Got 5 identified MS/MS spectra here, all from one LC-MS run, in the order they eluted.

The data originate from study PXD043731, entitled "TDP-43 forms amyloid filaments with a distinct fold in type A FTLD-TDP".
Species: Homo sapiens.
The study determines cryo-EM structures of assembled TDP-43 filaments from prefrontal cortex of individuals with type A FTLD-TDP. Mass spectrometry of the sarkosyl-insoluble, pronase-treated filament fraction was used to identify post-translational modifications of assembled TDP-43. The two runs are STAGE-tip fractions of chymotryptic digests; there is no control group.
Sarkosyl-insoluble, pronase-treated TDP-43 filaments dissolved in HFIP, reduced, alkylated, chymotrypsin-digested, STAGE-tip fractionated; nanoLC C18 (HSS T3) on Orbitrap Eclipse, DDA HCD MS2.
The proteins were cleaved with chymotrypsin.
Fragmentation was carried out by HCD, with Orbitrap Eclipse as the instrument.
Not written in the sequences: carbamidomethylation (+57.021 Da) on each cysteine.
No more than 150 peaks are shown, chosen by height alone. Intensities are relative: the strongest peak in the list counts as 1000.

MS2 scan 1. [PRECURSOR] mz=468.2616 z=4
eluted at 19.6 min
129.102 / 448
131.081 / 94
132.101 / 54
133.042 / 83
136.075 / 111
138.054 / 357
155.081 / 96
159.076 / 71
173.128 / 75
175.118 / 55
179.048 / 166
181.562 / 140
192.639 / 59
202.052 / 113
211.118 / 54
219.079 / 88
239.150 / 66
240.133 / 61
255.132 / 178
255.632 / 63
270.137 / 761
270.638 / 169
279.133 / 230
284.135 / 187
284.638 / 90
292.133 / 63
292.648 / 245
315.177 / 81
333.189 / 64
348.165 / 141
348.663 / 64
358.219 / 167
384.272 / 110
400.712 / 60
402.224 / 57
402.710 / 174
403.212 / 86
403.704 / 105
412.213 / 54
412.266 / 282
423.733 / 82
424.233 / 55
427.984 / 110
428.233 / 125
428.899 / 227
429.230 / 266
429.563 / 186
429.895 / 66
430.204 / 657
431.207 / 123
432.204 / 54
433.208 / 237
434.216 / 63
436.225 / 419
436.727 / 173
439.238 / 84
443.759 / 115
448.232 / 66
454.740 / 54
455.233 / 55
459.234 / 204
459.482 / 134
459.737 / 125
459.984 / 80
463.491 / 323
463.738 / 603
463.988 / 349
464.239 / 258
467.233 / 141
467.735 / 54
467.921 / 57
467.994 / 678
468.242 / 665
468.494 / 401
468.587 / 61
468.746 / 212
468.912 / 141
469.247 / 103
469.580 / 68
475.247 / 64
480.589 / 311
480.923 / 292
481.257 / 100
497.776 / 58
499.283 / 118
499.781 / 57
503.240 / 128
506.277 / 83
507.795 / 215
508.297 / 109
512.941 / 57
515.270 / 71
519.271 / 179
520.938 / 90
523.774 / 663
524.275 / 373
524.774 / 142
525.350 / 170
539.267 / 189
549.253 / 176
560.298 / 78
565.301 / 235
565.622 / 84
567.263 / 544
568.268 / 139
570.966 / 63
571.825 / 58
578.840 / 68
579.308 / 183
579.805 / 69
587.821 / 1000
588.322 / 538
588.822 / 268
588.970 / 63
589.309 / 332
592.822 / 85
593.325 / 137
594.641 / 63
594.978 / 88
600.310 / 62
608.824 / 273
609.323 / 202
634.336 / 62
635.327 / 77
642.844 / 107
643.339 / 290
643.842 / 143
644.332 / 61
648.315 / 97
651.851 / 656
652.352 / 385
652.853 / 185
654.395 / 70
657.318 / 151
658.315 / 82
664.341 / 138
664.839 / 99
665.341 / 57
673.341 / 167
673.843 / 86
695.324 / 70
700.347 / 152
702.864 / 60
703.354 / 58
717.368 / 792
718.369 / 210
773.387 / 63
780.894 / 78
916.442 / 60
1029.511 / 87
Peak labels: y1+ 175.118, y7++ 443.759, y8++ 507.795, y9++ 565.301, y10++ 608.824, y11++ 673.341, b4+ 412.266, b5+ 525.350, b6+ 654.395, y8-NH3++ 499.283, y10-NH3++ 600.310, y11-H2O++ 664.341, b2-NH3+ 211.118, a4+ 384.272, y8-NH3++ isotope 499.781, y8++ isotope 508.297, y10++ isotope 609.323, y11-H2O++ isotope 664.839, y11-H2O++ 2nd isotope 665.341, y11++ isotope 673.843
First choice: ARAIIESDQEQGRKLR
ID confidence: 90%
Chemical formula: C77H136N28O26; Cleavages seen: 7 of 15; Neutral mass: 1869.017 Da; Residues whose order the peaks leave open: A1-I4, E10-L15

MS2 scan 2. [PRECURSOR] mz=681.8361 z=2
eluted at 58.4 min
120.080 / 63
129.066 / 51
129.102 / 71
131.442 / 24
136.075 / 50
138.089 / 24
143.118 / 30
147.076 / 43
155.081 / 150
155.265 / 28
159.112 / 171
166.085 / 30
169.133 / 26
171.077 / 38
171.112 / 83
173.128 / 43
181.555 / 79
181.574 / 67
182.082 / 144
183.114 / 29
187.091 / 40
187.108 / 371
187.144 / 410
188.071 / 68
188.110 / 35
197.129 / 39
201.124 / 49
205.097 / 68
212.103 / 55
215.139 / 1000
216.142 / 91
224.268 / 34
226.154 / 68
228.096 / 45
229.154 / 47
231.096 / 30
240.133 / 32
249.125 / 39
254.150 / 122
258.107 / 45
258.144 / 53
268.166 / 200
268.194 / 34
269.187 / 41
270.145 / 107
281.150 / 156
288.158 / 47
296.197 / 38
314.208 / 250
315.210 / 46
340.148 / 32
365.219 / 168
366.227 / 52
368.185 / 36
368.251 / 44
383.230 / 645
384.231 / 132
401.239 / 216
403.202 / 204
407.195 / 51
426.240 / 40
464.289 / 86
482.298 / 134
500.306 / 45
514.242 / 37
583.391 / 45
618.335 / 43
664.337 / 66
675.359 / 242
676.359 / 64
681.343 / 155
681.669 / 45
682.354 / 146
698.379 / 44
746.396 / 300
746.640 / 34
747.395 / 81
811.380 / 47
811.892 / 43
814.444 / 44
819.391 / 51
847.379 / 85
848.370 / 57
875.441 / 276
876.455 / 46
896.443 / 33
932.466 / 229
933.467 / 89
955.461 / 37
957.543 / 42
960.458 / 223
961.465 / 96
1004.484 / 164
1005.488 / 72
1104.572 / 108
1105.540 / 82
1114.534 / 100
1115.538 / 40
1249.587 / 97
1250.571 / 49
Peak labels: y1+ 205.097, y5+ 618.335, y6+ 675.359, y7+ 746.396, y8+ 875.441, y9+ 1004.484, y10+ 1105.540, y12+ 1249.587, b2+ 171.112, b3+ 258.144, b3-H2O+ 240.133, b11-H2O++ 514.242, a2+ 143.118, y6+ isotope 676.359, y7+ isotope 747.395, y9+ isotope 1005.488
First choice: LGSTEEAGGRSLW
ID confidence: 99%
Chemical formula: C58H91N17O21; Cleavages seen: 9 of 12; Neutral mass: 1361.658 Da; Residues whose order the peaks leave open: G9-L12

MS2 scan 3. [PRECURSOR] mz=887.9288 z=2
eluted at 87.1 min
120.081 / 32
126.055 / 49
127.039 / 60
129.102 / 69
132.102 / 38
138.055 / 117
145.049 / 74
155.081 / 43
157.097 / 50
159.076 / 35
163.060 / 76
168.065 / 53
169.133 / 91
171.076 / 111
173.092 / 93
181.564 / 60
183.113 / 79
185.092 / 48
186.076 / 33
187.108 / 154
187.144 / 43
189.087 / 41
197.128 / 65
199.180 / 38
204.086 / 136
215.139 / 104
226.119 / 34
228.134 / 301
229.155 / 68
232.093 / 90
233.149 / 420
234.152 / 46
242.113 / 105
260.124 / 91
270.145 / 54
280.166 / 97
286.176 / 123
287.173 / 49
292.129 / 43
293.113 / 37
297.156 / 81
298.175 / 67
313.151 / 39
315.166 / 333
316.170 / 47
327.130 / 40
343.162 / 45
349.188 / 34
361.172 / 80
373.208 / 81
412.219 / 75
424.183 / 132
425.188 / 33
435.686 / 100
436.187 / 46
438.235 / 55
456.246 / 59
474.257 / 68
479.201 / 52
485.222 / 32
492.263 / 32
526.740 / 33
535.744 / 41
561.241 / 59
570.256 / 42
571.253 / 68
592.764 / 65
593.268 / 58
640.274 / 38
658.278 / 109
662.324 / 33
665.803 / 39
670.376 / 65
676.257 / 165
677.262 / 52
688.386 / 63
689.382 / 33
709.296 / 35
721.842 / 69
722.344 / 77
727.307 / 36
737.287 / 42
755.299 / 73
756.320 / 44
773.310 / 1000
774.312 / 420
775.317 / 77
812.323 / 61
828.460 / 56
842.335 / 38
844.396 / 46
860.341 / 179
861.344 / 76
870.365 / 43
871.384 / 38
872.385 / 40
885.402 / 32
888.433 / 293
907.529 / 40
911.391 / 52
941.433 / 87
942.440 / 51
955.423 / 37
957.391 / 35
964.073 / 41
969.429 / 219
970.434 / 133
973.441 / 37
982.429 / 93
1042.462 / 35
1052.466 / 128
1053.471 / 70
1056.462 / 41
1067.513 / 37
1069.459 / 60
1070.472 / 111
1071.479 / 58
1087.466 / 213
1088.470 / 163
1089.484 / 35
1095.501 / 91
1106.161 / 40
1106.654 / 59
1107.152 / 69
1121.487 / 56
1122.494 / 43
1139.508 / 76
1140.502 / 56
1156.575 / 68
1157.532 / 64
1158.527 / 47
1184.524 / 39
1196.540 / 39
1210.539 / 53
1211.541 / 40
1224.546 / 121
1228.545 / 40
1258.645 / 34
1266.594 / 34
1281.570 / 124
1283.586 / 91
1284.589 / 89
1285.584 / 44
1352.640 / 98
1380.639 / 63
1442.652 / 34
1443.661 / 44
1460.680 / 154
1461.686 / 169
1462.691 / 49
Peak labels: y1+ 132.102, y2+ 233.149, y5+ 492.263, y7+ 688.386, y13+ 1266.594, y15+ 1460.680, b3+ 228.134, b4+ 315.166, b5+ 412.219, b10+ 885.402, b12+ 1087.466, b13+ 1184.524, b14+ 1283.586, y2-H2O+ 215.139, y3-H2O+ 286.176, y4-H2O+ 373.208, y5-H2O+ 474.257, y7-H2O+ 670.376, b4-H2O+ 297.156, b12-H2O+ 1069.459, a4+ 287.173, internal TSA-H2O 242.113, internal TSA 260.124, internal PVT-H2O 280.166, internal PVT 298.175, internal PGGD 327.130, internal TSAT 361.172, internal PPGGD 424.183, internal PVTSA 456.246, internal PPGGDF 571.253, imm. F 120.081, y2+ isotope 234.152, b4+ isotope 316.170, internal PPGGD isotope 425.188, b12+ isotope 1088.470, b14+ isotope 1284.589, b14+ 2nd isotope 1285.584, y15+ isotope 1461.686, y15+ 2nd isotope 1462.691
First choice: GAVSPPGGDFSDPVTSATL
ID confidence: 90%
Chemical formula: C77H119N19O29; Cleavages seen: 10 of 18; Neutral mass: 1773.843 Da; Residues whose order the peaks leave open: G1-V3, G7-F10, S11-D12, T15-A17

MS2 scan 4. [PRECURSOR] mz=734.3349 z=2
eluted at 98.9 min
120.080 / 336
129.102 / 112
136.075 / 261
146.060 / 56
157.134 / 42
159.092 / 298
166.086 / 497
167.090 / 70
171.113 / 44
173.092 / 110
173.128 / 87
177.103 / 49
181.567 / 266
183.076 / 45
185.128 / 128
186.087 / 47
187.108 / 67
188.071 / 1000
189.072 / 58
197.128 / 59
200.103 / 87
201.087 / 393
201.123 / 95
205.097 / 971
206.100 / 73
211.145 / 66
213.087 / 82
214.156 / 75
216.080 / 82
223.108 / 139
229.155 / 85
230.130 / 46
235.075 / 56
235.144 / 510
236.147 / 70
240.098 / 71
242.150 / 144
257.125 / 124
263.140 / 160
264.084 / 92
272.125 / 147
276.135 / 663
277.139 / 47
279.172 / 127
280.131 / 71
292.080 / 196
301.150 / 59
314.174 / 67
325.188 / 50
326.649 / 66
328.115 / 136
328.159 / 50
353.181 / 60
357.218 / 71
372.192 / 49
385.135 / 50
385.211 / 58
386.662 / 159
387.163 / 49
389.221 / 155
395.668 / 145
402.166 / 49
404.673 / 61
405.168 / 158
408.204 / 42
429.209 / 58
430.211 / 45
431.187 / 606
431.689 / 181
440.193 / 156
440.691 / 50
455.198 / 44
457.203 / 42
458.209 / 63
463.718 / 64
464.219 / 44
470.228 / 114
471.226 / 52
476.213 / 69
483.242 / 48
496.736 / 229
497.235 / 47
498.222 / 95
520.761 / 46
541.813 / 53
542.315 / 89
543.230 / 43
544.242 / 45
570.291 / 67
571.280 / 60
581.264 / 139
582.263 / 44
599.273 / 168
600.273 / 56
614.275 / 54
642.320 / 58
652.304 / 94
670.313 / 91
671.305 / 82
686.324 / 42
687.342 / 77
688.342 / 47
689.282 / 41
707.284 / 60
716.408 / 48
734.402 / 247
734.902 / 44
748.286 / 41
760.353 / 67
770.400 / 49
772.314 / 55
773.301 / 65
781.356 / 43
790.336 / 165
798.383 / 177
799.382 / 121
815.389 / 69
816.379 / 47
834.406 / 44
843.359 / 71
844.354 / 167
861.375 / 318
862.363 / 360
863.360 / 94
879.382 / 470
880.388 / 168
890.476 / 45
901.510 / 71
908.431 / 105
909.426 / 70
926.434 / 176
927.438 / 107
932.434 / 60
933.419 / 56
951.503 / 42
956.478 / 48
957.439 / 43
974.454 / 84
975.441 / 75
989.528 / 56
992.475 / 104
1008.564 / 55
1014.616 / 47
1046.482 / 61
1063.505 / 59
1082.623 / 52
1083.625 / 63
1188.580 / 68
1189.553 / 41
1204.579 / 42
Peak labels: y1+ 205.097, y2+ 276.135, y4+ 476.213, b2+ 292.080, b3+ 405.168, b6+ 707.284, b8+ 879.382, b9+ 992.475, b10+ 1063.505, y4-H2O+ 458.209, y5-H2O+ 571.280, y6-H2O+ 642.320, b6-H2O+ 689.282, b7-H2O+ 790.336, b8-H2O+ 861.375, b8-NH3+ 862.363, b9-H2O+ 974.454, b9-NH3+ 975.441, b10-NH3+ 1046.482, a2+ 264.084, internal AEA 272.125, internal IAE 314.174, internal TAIA 357.218, internal AIAE 385.211, imm. W 159.092, y1+ isotope 206.100, y2+ isotope 277.139, b8-NH3+ isotope 863.360, b8+ isotope 880.388
First choice: CMLSNTTAIAEAW
ID confidence: 99%
Chemical formula: C62H98N16O21S2; Cleavages seen: 8 of 12; Neutral mass: 1466.655 Da; Residues whose order the peaks leave open: C1-M2, S4-T6, T7-A8

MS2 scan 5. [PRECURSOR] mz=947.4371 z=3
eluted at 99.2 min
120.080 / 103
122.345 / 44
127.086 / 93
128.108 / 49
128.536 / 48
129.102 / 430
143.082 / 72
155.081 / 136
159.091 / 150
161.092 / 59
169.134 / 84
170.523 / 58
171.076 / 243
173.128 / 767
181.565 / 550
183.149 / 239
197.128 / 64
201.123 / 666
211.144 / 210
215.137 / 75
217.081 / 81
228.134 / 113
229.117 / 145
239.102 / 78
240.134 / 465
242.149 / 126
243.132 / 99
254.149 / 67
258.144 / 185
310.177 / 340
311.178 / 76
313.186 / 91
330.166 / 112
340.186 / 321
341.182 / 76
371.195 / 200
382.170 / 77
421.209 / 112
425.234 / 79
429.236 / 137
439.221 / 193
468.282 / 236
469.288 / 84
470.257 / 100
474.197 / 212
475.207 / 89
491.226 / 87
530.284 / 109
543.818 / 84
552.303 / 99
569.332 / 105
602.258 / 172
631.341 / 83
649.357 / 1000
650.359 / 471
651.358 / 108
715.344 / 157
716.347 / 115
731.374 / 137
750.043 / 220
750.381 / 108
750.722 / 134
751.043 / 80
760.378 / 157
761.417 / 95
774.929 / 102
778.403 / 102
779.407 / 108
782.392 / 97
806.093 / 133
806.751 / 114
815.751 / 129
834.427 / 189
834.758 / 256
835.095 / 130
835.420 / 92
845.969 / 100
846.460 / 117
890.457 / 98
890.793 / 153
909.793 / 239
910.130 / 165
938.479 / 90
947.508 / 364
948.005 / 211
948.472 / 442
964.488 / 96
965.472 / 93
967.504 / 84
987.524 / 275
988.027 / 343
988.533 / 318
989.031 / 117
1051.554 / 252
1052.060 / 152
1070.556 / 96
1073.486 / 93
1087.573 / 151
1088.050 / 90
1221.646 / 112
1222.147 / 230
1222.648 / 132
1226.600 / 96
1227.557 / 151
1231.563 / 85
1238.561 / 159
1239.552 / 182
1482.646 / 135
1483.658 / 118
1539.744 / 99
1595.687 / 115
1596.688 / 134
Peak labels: y2+ 310.177, y3+ 439.221, y4+ 552.303, y5+ 649.357, y6+ 778.403, y7+ 964.488, y9+ 1238.561, y12+ 1595.687, b2+ 201.123, b4+ 429.236, b5+ 530.284, y3-H2O+ 421.209, y5-H2O+ 631.341, b12-H2O+ 1226.600, a2+ 173.128, internal IDT 330.166, internal EPI 340.186, internal PIEK 468.282, internal PGFGD 474.197, internal PGFGDQ 602.258, imm. F 120.080, imm. W 159.091, y2+ isotope 311.178, internal PIEK isotope 469.288, y5+ isotope 650.359, y5+ 2nd isotope 651.358, y6+ isotope 779.407, y12+ isotope 1596.688
First choice: TVIDTPGFGDQINNENCWEPIEKY picked at isotope +1
ID confidence: 90%
Chemical formula: C125H183N31O43S; Cleavages seen: 11 of 23; Neutral mass: 2839.289 Da (M+1 peak); Residues whose order the peaks leave open: T1-V2, I3-D4, P6-I12, N13-E15, N16-C17, K23-Y24